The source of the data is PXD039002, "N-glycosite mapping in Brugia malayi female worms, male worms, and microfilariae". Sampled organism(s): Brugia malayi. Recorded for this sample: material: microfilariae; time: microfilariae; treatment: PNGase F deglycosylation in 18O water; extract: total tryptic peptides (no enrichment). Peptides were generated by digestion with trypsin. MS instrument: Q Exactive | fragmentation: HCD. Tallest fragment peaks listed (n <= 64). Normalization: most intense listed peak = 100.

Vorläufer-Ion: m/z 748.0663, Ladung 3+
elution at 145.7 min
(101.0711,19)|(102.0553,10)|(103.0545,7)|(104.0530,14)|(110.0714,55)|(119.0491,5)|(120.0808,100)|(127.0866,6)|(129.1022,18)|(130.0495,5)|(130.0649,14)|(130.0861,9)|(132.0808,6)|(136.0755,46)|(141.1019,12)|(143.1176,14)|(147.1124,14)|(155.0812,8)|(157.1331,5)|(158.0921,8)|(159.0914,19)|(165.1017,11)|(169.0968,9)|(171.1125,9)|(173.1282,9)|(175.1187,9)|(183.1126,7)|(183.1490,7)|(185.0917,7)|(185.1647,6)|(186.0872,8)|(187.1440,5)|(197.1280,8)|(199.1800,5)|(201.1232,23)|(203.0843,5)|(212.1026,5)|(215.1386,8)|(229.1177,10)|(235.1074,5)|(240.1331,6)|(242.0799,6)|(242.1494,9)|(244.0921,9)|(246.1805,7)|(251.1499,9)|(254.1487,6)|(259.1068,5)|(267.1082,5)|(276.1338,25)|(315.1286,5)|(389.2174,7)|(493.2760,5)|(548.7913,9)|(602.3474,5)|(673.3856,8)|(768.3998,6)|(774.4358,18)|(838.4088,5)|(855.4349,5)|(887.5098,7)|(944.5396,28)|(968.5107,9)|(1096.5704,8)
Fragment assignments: 147.1124 y1, 246.1805 y2, 602.3474 y5, 673.3856 y6, 774.4358 y7, 887.5098 y8, 944.5396 y9, 276.1338 b2, 389.2174 b3, 768.3998 b6, 855.4349 b7, 968.5107 b8, 1096.5704 b9, 548.7913 b9 2+, 129.1022 y1-H2O, 130.0861 y1-NH3, 259.1068 b2-NH3, 838.4088 b7-NH3, 143.1176 internal-GI-CO, 158.0921 internal-AN-CO, 171.1125 internal-GI, 173.1282 internal-SL-CO, 183.1126 internal-SL-H2O, 186.0872 internal-AN, 187.1440 internal-IT-CO, 197.1280 internal-IT-H2O, 201.1232 internal-SL, 203.0843 internal-MA, 215.1386 internal-IT, 242.1494 internal-QI, 244.0921 internal-NE, 251.1499 internal-LH, 267.1082 internal-HE, 315.1286 internal-ANE, 493.2760 internal-ILHE, 101.0711 immonium Q, 102.0553 immonium E, 104.0530 immonium M, 110.0714 immonium H, 120.0808 immonium F
Leading candidate: FQILHESLQMAGITANELVK
Probability: 99%
Calculated monoisotopic mass: 2241.1827 Da; Precursor mass error: -2.5 ppm; Share of listed intensity explained: 71%; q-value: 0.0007; Protein: ATP-dependent DNA helicase (Bm4769, A0A1P6C2A9); Precursor neutral mass: 2241.177 Da